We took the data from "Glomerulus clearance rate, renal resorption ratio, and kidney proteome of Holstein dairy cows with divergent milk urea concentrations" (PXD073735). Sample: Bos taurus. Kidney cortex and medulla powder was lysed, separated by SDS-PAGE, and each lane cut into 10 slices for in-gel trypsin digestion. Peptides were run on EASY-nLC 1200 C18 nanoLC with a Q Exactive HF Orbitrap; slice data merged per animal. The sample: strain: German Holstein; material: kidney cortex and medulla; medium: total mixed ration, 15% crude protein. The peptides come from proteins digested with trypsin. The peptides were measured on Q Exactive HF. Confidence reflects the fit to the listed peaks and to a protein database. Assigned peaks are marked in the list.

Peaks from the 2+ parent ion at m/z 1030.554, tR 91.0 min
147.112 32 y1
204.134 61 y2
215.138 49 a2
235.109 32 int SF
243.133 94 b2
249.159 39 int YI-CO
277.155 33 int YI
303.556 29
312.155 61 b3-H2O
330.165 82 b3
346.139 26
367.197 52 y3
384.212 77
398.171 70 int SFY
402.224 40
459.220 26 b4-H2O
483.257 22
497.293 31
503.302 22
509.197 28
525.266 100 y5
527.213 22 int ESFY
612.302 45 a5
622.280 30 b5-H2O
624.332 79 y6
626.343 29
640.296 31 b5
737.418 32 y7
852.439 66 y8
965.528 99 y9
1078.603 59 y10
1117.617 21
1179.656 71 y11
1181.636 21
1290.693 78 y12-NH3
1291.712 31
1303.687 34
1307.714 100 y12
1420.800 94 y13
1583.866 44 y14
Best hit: LESFYIQTLLDIVSAYGK
Estimated probability: 0.99
PTMs: none; Chemical formula: C97H150N20O29; Theoretical neutral mass: 2059.0878 Da; Explained intensity: 79%; Cleavages seen: 15 of 17; Protein's organism: Bos taurus